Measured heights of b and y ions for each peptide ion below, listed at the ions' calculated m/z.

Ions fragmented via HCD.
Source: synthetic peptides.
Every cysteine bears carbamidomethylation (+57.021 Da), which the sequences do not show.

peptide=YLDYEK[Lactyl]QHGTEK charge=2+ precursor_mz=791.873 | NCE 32
```
147.11|28% [y1]
276.16|8% [y2]
277.15|35% [b2]
392.18|70% [b3]
434.22|48% [y4]
450.23|11% [y7²⁺]
514.75|2% [y8²⁺]
555.24|10% [b4]
571.28|68% [y5]
575.26|6% [b8²⁺]
596.29|34% [y9²⁺]
653.80|39% [y10²⁺]
654.30|7% [b10²⁺]
699.34|14% [y6]
710.34|31% [y11²⁺]
899.46|15% [y7]
1012.46|5% [b7]
1028.50|52% [y8]
1149.52|4% [b8]
1191.56|38% [y9]
1306.59|100% [y10]
1307.59|58% [b10]
```

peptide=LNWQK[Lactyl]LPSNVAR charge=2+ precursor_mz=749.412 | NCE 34
```
175.12|21% [y1]
228.13|18% [b2]
246.16|3% [y2]
322.18|1% [y6²⁺]
345.22|2% [y3]
414.21|6% [b3]
459.27|1% [y4]
542.27|4% [b4]
546.30|4% [y5]
643.35|100% [y6]
742.39|5% [b5]
756.44|43% [y7]
956.55|53% [y8]
1039.56|6% [b8]
1084.61|25% [y9]
1153.60|2% [b9]
1270.69|10% [y10]
```

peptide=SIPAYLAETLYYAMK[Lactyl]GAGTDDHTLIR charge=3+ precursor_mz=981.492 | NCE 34
```
175.12|26% [y1]
201.12|11% [b2]
288.20|5% [y2]
298.18|3% [b3]
401.29|8% [y3]
502.33|6% [y4]
514.26|9% [y9²⁺]
578.29|12% [y11²⁺]
639.39|44% [y5]
678.35|6% [y12²⁺]
743.87|5% [y13²⁺]
754.42|16% [y6]
860.92|7% [y15²⁺]
869.45|10% [y7]
942.45|7% [y16²⁺]
970.50|10% [y8]
998.99|5% [y17²⁺]
1027.52|47% [y9]
1049.52|4% [y18²⁺]
1098.55|23% [y10]
1149.56|8% [y20²⁺]
1155.58|100% [y11]
1287.63|5% [y22²⁺]
1355.69|38% [y12]
1385.70|6% [b12]
1486.73|30% [y13]
1557.77|28% [y14]
1720.83|18% [y15]
1883.90|9% [y16]
```

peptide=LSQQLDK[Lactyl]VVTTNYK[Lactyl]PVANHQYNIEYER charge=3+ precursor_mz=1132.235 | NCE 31
```
175.12|32% [y1]
201.12|5% [b2]
304.16|4% [y2]
329.18|19% [b3]
457.24|42% [b4]
467.22|20% [y3]
570.32|24% [b5]
596.27|25% [y4]
626.29|15% [y9²⁺]
683.31|6% [y10²⁺]
685.35|32% [b6]
700.38|1% [b12²⁺]
709.35|6% [y5]
718.83|8% [y11²⁺]
768.37|1% [y12²⁺]
781.91|3% [b13²⁺]
816.89|100% [y13²⁺]
823.39|12% [y6]
885.47|20% [b7]
916.95|21% [y14²⁺]
984.54|29% [b8]
986.46|12% [y7]
998.48|1% [y15²⁺]
1055.50|27% [y16²⁺]
1083.60|3% [b9]
1106.03|28% [y17²⁺]
1114.52|19% [y8]
1141.09|5% [b19²⁺]
1156.55|57% [y18²⁺]
1184.65|1% [b10]
1206.08|72% [y19²⁺]
1251.58|8% [y9]
1255.62|38% [y20²⁺]
1355.68|15% [y21²⁺]
1365.62|7% [y10]
1399.74|1% [b12]
1413.19|45% [y22²⁺]
1436.66|7% [y11]
1464.74|3% [b24²⁺]
1469.73|17% [y23²⁺]
1533.76|7% [y24²⁺]
1562.81|4% [b13]
1632.78|50% [y13]
1641.31|4% [y26²⁺]
1832.89|2% [y14]
1995.96|2% [y15]
```

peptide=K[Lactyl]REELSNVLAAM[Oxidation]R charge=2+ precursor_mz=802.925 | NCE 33
```
175.12|100% [y1]
322.15|7% [y2]
357.22|20% [b2]
464.23|8% [y4]
465.24|19% [b7²⁺]
486.27|10% [b3]
514.77|41% [b8²⁺]
571.31|15% [b9²⁺]
577.31|7% [y5]
606.83|14% [b10²⁺]
615.31|33% [b4]
728.39|10% [b5]
815.43|8% [b6]
877.46|10% [y8]
929.47|42% [b7]
990.54|13% [y9]
1028.54|47% [b8]
1141.62|46% [b9]
1212.66|36% [b10]
1248.63|16% [y11]
1283.70|38% [b11]
1430.73|18% [b12]
```

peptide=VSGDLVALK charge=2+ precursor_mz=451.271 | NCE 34
```
147.11|97% [y1]
187.11|35% [b2]
260.20|59% [y2]
272.20|7% [y5²⁺]
331.23|68% [y3]
359.16|11% [b4]
430.30|38% [y4]
472.24|24% [b5]
543.39|25% [y5]
571.31|39% [b6]
658.41|10% [y6]
715.43|58% [y7]
802.47|100% [y8]
```

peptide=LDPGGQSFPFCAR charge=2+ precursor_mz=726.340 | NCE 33
```
175.12|100% [y1]
229.12|3% [b2]
246.16|8% [y2]
383.19|2% [b4]
399.19|2% [y6²⁺]
406.19|4% [y3]
440.21|3% [b5]
553.26|4% [y4]
612.28|44% [y11²⁺]
650.31|72% [y5]
655.30|44% [b7]
797.38|24% [y6]
884.41|46% [y7]
1012.47|9% [y8]
1069.49|16% [y9]
1126.51|31% [y10]
1223.56|7% [y11]
```

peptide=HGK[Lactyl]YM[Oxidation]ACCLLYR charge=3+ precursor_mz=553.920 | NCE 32
```
175.12|100% [y1]
198.11|3% [b3²⁺]
279.64|8% [b4²⁺]
338.18|26% [y2]
353.15|76% [b5²⁺]
388.67|33% [b6²⁺]
395.20|37% [b3]
451.27|41% [y3]
478.23|12% [y7²⁺]
551.75|2% [y8²⁺]
558.27|74% [b4]
564.35|57% [y4]
705.30|27% [b5]
743.32|2% [b11²⁺]
776.34|40% [b6]
```

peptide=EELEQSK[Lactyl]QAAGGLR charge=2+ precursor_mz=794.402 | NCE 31
```
175.12|100% [y1]
259.09|49% [b2]
288.20|6% [y2]
345.22|13% [y3]
372.18|24% [b3]
402.25|35% [y4]
436.75|3% [y8²⁺]
473.28|22% [y5]
501.22|10% [b4]
544.32|40% [y6]
629.28|12% [b5]
650.80|2% [b12²⁺]
672.38|65% [y7]
716.31|2% [b6]
872.49|25% [y8]
959.53|48% [y9]
1044.48|4% [b8]
1087.59|35% [y10]
1216.63|28% [y11]
1300.60|1% [b12]
1329.71|7% [y12]
```

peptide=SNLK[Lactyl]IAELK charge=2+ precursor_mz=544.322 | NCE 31
```
147.11|51% [y1]
202.08|98% [b2]
258.14|7% [b4²⁺]
260.20|40% [y2]
315.17|39% [b3]
387.24|10% [y6²⁺]
389.24|17% [y3]
443.78|22% [y7²⁺]
460.28|94% [y4]
471.27|2% [b8²⁺]
515.28|9% [b4]
573.36|71% [y5]
628.37|8% [b5]
699.40|2% [b6]
773.48|100% [y6]
828.45|9% [b7]
886.56|74% [y7]
941.53|5% [b8]
```

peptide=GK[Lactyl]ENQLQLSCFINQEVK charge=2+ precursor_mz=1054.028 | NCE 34
```
147.11|46% [y1]
246.18|27% [y2]
258.14|100% [b2]
375.22|17% [y3]
387.19|33% [b3]
501.23|26% [b4]
503.28|22% [y4]
617.33|72% [y5]
629.29|18% [b5]
730.41|25% [y6]
742.37|16% [b6]
877.48|25% [y7]
```

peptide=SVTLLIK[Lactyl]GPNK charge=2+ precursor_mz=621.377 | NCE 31
```
147.11|81% [y1]
187.11|89% [b2]
261.16|8% [y2]
288.16|76% [b3]
358.21|36% [y3]
401.24|22% [b4]
415.23|100% [y4]
421.26|7% [y7²⁺]
477.80|9% [y8²⁺]
514.32|12% [b5]
548.32|12% [b10²⁺]
615.35|83% [y5]
728.43|82% [y6]
827.52|2% [b7]
841.51|98% [y7]
954.60|18% [y8]
1055.65|40% [y9]
```

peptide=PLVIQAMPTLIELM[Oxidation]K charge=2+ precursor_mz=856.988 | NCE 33
```
147.11|12% [y1]
211.14|100% [b2]
294.15|9% [y2]
310.21|73% [b3]
407.23|6% [y3]
423.30|13% [b4]
536.27|9% [y4]
551.36|5% [b5]
622.39|17% [b6]
649.36|3% [y5]
753.43|5% [b7]
762.44|3% [y6]
960.54|28% [y8]
1091.58|9% [y9]
1162.62|10% [y10]
1290.68|7% [y11]
1403.76|10% [y12]
```

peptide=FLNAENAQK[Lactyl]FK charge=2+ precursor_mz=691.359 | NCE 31
```
147.11|35% [y1]
261.16|98% [b2]
294.18|45% [y2]
375.20|62% [b3]
404.22|1% [y6²⁺]
446.24|12% [b4]
468.74|1% [y7²⁺]
494.30|57% [y3]
504.26|3% [y8²⁺]
544.77|2% [b9²⁺]
561.28|4% [y9²⁺]
575.28|4% [b5]
617.82|1% [y10²⁺]
622.36|33% [y4]
689.33|2% [b6]
693.39|41% [y5]
760.36|2% [b7]
807.44|74% [y6]
888.42|2% [b8]
936.48|64% [y7]
1007.52|60% [y8]
1088.54|3% [b9]
1121.56|100% [y9]
1234.64|8% [y10]
```